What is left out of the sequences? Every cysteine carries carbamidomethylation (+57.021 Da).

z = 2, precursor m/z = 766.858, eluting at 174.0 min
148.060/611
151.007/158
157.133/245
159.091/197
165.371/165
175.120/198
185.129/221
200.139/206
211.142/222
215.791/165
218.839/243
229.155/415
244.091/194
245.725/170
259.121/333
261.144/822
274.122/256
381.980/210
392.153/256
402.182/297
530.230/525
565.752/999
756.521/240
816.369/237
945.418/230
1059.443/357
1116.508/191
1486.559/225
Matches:
* CLQLDWENAAALE (99%)
Modified residues: only the fixed ones
Formula: C66H101N17O23S
Monoisotopic mass: 1531.6977 Da
Matched intensity: 31%
Cleavages seen: 6 of 12
Source protein: glutathione transferase (GSTF3, A9RSP0)
Protein positions: 210-222
Precursor neutral mass: 1531.701 Da
Residues the ladder does not order: C1-L2, L4-W6, N8-A11
Ion assignments:
* 261.144 = y2
* 148.060 = y1
* 402.182 = b3
* 274.122 = b2
* 816.369 = b6
* 945.418 = b7
* 159.091 = imm(W)

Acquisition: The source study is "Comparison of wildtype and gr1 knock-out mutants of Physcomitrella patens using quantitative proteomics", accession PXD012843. Organism(s): Physcomitrium patens. Sample conditions: material: protonema; treatment: high light; time: 1 h; mixed genotypes: wild type background (plastid roGFP2 sensor line) and gr1 knockout. Proteins were proteolysed with trypsin. Spectra from Q Exactive, fragmentation method HCD.